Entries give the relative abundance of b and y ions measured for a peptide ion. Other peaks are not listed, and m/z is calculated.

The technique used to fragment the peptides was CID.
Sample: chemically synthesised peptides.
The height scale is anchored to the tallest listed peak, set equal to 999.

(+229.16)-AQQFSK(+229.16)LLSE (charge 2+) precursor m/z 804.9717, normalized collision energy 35
    631.387 (999) b7(2+)
    731.445 (806) b9(2+)
    687.929 (687) b8(2+)
    574.845 (408) b6(2+)
    704.393 (236) b4
    905.551 (140) y6
    1180.677 (107) y8
    1052.619 (97) y7
    818.518 (86) y5
    557.324 (75) b3
    1308.736 (75) y9
    301.207 (64) b1
    429.266 (54) b2
    654.872 (54) y9(2+)
    590.842 (43) y8(2+)
    409.763 (32) y5(2+)
    453.279 (32) y6(2+)
    1148.683 (21) b6
    461.261 (11) y4
    526.813 (11) y7(2+)

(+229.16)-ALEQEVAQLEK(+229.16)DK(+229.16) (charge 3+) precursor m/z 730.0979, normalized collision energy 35
    907.009 (999) b12(2+)
    376.276 (430) y1
    694.929 (250) y8(2+)
    800.435 (230) b5
    944.543 (220) y12(2+)
    849.496 (180) b11(2+)
    424.784 (170) y3(2+)
    543.334 (170) b3
    823.480 (170) y10(2+)
    645.395 (160) y7(2+)
    888.001 (160) y11(2+)
    899.504 (160) b6
    301.207 (120) b1
    970.541 (110) b7
    414.291 (90) b2
    491.303 (90) y2
    545.847 (90) y5(2+)
    609.877 (90) y6(2+)
    977.603 (90) y4
    671.393 (80) b4
    1098.599 (80) b8
    489.305 (70) y4(2+)
    848.561 (70) y3
    759.451 (50) y9(2+)
    1090.687 (50) y5
    1211.683 (40) b9
    1289.783 (40) y7
    1340.726 (40) b10
    1218.746 (10) y6

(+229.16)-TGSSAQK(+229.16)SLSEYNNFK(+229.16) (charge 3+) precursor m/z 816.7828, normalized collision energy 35
    767.927 (999) b11(2+)
    963.502 (710) b14(2+)
    1130.568 (710) y7
    603.348 (683) b8(2+)
    703.406 (605) b10(2+)
    906.481 (605) b13(2+)
    914.493 (579) y5
    376.276 (526) y1
    659.890 (526) b9(2+)
    1059.565 (526) y15(2+)
    751.430 (473) y4
    523.344 (421) y2
    849.459 (421) b12(2+)
    1037.036 (421) b15(2+)
    637.387 (368) y3
    1043.536 (315) y6
    559.832 (289) b7(2+)
    761.399 (263) b6
    844.475 (263) y10(2+)
    987.538 (210) y13(2+)
    1330.684 (184) y9
    562.303 (158) b4
    908.504 (158) y11(2+)
    944.022 (131) y12(2+)
    331.218 (105) b1
    633.341 (105) b5
    1243.652 (105) y8
    475.271 (79) b3
    1031.054 (79) y14(2+)
    388.239 (53) b2
    522.272 (53) y6(2+)
    1118.657 (53) b7
    1205.689 (53) b8
    1405.805 (53) b10
    622.330 (26) y8(2+)
    1318.773 (26) b9
    1534.848 (26) b11

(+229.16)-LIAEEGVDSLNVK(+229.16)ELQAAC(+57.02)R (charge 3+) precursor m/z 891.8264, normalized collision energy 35
    809.451 (999) y12(2+)
    1056.578 (370) b8
    1166.112 (370) y19(2+)
    1109.570 (320) y18(2+)
    945.009 (260) y15(2+)
    978.556 (180) b14(2+)
    656.418 (150) b4
    1009.531 (150) y16(2+)
    785.461 (140) b5
    1099.128 (140) b16(2+)
    718.366 (130) y6
    343.254 (120) b1
    456.338 (120) b2
    842.482 (120) b6
    1204.667 (100) y8
    709.393 (90) y10(2+)
    847.409 (90) y7
    941.551 (90) b7
    1035.098 (90) b15(2+)
    1134.646 (90) b17(2+)
    527.375 (80) b3
    652.371 (70) y9(2+)
    866.964 (70) y13(2+)
    914.035 (70) b13(2+)
    1170.165 (70) b18(2+)
    1250.180 (70) b19(2+)
    765.935 (60) y11(2+)
    477.224 (50) y4
    916.499 (50) y14(2+)
    1074.052 (50) y17(2+)
    605.282 (40) y5
    1143.609 (40) b9
    602.837 (30) y8(2+)
    1417.778 (30) y10
    406.187 (20) y3
    1256.694 (20) b10
    1303.735 (20) y9
    1370.736 (20) b11
    1469.805 (20) b12
    1617.894 (20) y12
    335.150 (10) y2
    1732.921 (10) y13